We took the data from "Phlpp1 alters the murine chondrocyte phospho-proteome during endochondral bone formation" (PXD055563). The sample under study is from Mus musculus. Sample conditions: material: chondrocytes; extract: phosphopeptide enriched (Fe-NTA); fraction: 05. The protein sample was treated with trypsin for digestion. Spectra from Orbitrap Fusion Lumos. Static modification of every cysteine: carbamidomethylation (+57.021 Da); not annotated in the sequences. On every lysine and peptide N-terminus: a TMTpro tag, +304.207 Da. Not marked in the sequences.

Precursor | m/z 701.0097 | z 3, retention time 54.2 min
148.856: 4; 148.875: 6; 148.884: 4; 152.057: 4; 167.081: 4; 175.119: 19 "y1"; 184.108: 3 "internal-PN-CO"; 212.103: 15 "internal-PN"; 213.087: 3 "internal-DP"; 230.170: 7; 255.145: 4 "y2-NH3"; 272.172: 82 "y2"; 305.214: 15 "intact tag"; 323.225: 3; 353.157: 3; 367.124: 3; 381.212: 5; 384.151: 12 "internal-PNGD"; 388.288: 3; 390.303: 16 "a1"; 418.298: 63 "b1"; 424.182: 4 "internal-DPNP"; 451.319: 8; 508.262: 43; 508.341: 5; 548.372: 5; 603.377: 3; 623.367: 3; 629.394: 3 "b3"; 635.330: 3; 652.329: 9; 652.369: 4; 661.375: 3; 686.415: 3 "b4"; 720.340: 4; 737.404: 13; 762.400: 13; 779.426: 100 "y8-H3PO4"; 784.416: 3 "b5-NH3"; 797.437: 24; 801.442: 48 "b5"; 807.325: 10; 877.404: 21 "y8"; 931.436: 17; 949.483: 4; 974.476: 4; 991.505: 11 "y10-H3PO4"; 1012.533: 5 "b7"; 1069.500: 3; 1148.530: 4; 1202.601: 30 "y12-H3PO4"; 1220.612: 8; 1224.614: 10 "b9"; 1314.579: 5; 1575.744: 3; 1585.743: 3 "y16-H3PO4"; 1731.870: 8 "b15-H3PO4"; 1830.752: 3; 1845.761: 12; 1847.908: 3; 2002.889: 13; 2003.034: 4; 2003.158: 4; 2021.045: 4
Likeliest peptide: LPNGDPNPDPGGRGT(ph)PR
Estimated confidence: 99%
Molecular formula: C79[13C]7H139N26[15N]2O31P | Mass error: -0.1 ppm | Bonds covered: 8 of 16 | From protein: TSC22 domain family protein 4 (Tsc22d4, Q9EQN3) | Taxon: Mus musculus | Observed mass: 2100.007 Da